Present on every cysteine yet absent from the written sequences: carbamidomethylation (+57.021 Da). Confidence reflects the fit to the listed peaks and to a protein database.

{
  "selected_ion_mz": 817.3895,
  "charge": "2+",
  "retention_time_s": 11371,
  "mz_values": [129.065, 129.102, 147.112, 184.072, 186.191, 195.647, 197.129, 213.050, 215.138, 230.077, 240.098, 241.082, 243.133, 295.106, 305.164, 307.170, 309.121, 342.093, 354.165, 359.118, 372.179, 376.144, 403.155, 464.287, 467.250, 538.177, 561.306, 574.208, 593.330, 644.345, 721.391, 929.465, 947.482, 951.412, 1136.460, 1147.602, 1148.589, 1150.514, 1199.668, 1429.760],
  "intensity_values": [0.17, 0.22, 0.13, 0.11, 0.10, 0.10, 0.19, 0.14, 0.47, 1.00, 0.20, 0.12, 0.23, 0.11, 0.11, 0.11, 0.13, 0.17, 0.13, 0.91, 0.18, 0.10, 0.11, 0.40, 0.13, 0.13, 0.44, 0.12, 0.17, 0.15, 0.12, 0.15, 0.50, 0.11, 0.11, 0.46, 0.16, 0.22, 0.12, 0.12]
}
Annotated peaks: internal-GA 129.065 | y1-H2O 129.102 | y1 147.112 | b2-NH3 213.050 | internal-LE-CO 215.138 | b2 230.077 | internal-LE 243.133 | b3-NH3 342.093 | b3 359.118 | y4 464.287 | b5 574.208 | y5 593.330 | y7 721.391 | y9-H2O 929.465 | y9 947.482 | y11 1147.602
Best match: NDEQSLEPGAEGFLK, secure
Precursor mass error: +0.8 ppm
Explained intensity: 61%
Cleavages seen: 9 of 14
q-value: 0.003
Neutral mass: 1632.764 Da
Termini: one end was not made by the enzyme
Residues the ladder does not order: N1-D2, E7-P8, G9-A10, G12-L14

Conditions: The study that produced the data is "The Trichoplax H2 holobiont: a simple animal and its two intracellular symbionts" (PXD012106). The analysed material came from Trichoplax sp. H2. Sample conditions: material: whole animals. The digesting enzyme was trypsin. The measurements used Q Exactive as the mass spectrometer and HCD for fragmentation.